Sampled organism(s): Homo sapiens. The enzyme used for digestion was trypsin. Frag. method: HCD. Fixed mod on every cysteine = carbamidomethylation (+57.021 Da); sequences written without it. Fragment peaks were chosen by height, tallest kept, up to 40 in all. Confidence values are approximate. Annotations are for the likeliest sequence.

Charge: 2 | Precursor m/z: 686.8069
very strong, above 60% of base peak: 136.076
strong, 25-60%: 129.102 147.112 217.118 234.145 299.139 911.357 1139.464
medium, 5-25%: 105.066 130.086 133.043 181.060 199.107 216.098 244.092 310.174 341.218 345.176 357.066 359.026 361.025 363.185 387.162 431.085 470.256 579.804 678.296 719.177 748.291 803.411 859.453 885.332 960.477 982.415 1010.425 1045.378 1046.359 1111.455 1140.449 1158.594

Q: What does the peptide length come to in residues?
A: A total of 11 residues.

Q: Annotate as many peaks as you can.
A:
- 129.102: y1-H2O
- 130.086: y1-NH3
- 136.076: Y immonium
- 147.112: y1
- 217.118: y2-NH3
- 234.145: y2
- 345.176: y3-H2O
- 363.185: y3
- 387.162: b3
- 678.296: precursor-NH3++
- 748.291: b6
- 911.357: b7
- 1010.425: b8
- 1139.464: b9

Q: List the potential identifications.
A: RDDETMYVESK
Probability correct: 0.99

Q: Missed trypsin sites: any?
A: Yes; the enzyme missed 1, after R1.

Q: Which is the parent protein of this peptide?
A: Actin-related protein 2/3 complex subunit 2 (ARPC2, O15144), residues 147 to 157.